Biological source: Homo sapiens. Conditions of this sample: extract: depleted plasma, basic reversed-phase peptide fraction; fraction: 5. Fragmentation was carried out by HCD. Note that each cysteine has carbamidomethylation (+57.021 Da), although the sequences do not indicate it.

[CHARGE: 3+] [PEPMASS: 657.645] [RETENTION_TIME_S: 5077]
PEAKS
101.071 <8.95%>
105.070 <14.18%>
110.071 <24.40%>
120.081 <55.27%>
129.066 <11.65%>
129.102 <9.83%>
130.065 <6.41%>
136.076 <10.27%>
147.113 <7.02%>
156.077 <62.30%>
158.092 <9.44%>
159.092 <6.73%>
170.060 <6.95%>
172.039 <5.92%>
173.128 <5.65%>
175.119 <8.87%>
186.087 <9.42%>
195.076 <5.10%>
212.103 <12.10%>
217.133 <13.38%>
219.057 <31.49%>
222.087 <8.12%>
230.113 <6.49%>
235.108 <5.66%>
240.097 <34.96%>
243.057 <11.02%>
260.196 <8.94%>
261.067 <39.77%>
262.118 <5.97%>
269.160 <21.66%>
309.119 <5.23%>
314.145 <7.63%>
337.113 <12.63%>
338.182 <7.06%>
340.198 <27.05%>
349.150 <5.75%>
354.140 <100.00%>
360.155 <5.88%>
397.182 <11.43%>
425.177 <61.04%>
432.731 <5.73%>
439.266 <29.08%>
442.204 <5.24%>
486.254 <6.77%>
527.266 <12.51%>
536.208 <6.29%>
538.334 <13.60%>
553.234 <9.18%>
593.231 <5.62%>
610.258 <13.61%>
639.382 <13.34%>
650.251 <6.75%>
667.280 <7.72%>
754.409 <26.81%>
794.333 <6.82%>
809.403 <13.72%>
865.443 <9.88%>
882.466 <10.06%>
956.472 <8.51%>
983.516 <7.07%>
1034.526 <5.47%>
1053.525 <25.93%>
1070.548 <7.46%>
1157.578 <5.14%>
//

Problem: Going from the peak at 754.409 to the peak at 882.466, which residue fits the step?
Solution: A difference of 128.057 is observed; it matches glutamine (Q), residue mass 128.059.

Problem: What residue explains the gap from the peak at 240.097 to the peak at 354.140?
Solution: Peak-to-peak difference 114.043; matches asparagine (N), residue mass 114.043.

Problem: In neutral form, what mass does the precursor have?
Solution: By the relation M = (m/z − 1.00728) × 3, M is 1969.913 Da.

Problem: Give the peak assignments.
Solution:
y1: 156.077
y2: 269.160
y3: 340.198
y4: 439.266
y5: 538.334
y6: 639.382
y7: 754.409
y8: 882.466
y9: 983.516
y10: 1070.548
y11: 1157.578
y16²⁺: 809.403
b2: 240.097
b3: 354.140
b4: 425.177
b5: 553.234
b6: 610.258
b7: 667.280
y8-NH3: 865.443
y8-H2O²⁺: 432.731
y10-NH3: 1053.525
y10-NH3²⁺: 527.266
b2-H2O: 222.087
b3-NH3: 337.113
b5-NH3: 536.208
b6-NH3: 593.231
b7-NH3: 650.251
a2: 212.103
a4: 397.182
internal-NA-CO: 158.092
internal-NA: 186.087
internal-TQ: 230.113
internal-FS: 235.108
internal-GGF: 262.118
internal-QNA: 314.145
internal-GGFS: 349.150
internal-QNAQ: 442.204
imm(Q): 101.071
imm(H): 110.071
imm(F): 120.081

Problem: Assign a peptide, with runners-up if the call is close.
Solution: [Gln->pyro-Glu]-QQNAQGGFSSTQDTVVALH
Reliability: 99%

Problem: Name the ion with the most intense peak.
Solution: m/z 354.140 is due to b3, that is, the first 3 residues (QQN), charge 1+.

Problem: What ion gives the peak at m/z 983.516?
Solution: The ion y9 accounts for m/z 983.516: the last 9 residues (TQDTVVALH), charge 1+.